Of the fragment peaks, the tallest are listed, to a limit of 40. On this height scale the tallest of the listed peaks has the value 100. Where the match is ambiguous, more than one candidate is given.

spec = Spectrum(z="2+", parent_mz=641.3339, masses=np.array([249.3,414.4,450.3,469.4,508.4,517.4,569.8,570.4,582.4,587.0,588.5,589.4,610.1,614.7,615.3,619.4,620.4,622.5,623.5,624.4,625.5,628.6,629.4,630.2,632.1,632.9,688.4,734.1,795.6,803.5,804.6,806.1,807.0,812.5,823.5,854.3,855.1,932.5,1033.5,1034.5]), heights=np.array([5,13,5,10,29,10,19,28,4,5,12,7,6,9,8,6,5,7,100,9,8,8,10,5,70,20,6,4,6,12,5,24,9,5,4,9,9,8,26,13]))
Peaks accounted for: [(688.4, "y6"), (803.5, "y7 +D"), (932.5, "y8 +E"), (1033.5, "y9 +T"), (517.4, "y9 2+"), (249.3, "b2 +FT"), (508.4, "y9-H2O 2+"), (632.1, "precursor-H2O 2+"), (804.6, "y7 isotope")]
Hits:
1. FTTEDVDLLTK - 99%
PTMs: none
Molecular formula: C57H92N12O21
Monoisotopic mass: 1280.6500 Da
Error: +2.5 ppm
Explained intensity: 31%
Backbone bonds with an ion: 4 of 10
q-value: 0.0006
Measured neutral mass: 1280.653 Da
Order not fixed by the main ion series: F1-T2, V6-K11

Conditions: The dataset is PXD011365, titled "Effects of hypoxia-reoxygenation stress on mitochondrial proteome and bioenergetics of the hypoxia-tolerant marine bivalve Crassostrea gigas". Biological source: Magallana gigas. The sample: material: gill mitochondria; extract: phosphoprotein-enriched mitochondrial proteins. The proteins were cleaved with trypsin. Fragment m/z values are accurate only to about 0.5.